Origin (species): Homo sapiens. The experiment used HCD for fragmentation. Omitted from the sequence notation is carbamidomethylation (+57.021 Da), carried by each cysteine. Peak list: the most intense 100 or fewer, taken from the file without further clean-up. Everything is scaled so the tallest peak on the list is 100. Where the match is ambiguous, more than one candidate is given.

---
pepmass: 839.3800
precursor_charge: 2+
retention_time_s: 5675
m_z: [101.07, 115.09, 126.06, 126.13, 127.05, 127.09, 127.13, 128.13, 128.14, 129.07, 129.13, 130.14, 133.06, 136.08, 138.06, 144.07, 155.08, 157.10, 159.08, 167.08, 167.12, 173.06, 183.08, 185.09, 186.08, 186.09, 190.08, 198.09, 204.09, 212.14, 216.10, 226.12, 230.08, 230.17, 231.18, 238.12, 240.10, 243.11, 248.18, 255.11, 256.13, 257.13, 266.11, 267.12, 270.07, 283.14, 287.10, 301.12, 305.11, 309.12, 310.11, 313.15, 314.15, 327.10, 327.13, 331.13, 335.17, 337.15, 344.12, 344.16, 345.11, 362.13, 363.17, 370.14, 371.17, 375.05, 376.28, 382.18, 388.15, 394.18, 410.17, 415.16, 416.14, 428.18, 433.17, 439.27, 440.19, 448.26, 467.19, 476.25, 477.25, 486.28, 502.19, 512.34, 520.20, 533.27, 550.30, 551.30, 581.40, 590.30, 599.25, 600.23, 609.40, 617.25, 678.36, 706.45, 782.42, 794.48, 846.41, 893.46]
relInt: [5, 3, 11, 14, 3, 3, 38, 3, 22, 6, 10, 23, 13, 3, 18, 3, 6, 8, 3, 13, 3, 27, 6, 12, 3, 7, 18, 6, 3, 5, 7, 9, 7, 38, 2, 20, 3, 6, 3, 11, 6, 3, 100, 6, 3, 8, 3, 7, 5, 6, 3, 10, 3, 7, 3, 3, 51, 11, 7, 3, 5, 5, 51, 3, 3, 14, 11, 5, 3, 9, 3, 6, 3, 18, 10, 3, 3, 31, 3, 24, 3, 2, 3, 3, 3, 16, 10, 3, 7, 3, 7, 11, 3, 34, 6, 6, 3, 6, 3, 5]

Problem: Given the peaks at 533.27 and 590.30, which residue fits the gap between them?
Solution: Difference 57.03, in line with glycine (G) (residue mass 57.02).

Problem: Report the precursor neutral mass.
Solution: First m/z − 1.00728, then × 2: 1676.745 Da.

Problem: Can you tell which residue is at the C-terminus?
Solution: Asparagine, N.

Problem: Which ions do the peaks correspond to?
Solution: y1+ 133.06; y2+ 190.08; y3+ 305.11; y4+ 362.13; y5+ 433.17; y6+ 520.20; y7+ 617.25; b3+ 266.11; b4+ 363.17; b5+ 476.25; b6+ 533.27; b7+ 590.30; b9+ 846.41; y2-NH3+ 173.06; y3-H2O+ 287.10; y4-H2O+ 344.12; y4-NH3+ 345.11; y5-H2O+ 415.16; y5-NH3+ 416.14; y6-H2O+ 502.19; y7-H2O+ 599.25; y7-NH3+ 600.23; a3+ 238.12; a4+ 335.17; a5+ 448.26; int. SAG-H2O 198.09; int. SAG 216.10; int. GDG 230.08; int. GGQ 243.11; int. PSA 256.13; int. AGDG 301.12; int. SQP 313.15; int. GQQ 314.15; int. SAGD 331.13; int. QQS 344.16; int. GGQQ 371.17; int. PSAGD 428.18; int. PPLGGQ 550.30; imm(Q) 101.07; b3+ M+1 267.12; b5+ M+1 477.25; int. PPLGGQ M+1 551.30

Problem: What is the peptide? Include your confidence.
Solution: [Gln->pyro-Glu]-QGPPLGGQQSQPSAGDGN
Estimated probability: 0.99
Runners-up: none